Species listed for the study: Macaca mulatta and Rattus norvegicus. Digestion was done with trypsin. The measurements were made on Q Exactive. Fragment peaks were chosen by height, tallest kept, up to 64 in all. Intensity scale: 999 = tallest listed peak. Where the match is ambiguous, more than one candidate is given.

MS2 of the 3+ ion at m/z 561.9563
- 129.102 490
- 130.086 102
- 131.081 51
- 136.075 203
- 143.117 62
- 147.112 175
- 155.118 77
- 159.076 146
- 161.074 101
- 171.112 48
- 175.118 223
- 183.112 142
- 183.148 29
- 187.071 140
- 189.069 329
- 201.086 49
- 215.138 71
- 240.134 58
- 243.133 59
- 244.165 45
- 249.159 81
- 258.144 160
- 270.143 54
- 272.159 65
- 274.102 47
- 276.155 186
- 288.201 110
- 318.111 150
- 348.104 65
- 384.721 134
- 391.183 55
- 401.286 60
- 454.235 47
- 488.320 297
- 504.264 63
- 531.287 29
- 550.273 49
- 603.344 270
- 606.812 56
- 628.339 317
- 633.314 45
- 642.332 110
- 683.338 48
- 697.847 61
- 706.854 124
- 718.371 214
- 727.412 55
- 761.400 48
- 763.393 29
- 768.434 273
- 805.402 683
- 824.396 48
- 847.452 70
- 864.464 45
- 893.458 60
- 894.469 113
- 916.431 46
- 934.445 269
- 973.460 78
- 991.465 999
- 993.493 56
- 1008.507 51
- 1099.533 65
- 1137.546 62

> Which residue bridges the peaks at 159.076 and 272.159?
The match is leucine or isoleucine (L/I): gap 113.083, residue mass 113.084.

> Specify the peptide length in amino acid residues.
It contains 15 residues.

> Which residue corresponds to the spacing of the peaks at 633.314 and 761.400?
Taking the difference yields 128.086, in agreement with lysine (K), residue mass 128.095.

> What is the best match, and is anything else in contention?
TGLEAISNHKEIDEK, 0.99

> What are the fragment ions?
{"y1-18": 129.102, "y1-17": 130.086, "a2": 131.081, "y1": 147.112, "b2": 159.076, "a3": 244.165, "y2-18": 258.144, "b3": 272.159, "y2": 276.155, "y3": 391.183, "y4": 504.264, "y9^2": 550.273, "y10^2": 606.812, "y5": 633.314, "y11^2": 642.332, "y12-18^2": 697.847, "y12^2": 706.854, "y6": 761.400, "y13^2": 763.393, "y9": 1099.533}
Further peaks fit a co-eluting peptide: MGESDDSILR [z=2] - y1 175.118, b2 189.069, y2 288.201, b3 318.111, y3 401.286, y4 488.320, y5 603.344, y6 718.371, y7 805.402, y8 934.445, y9 991.465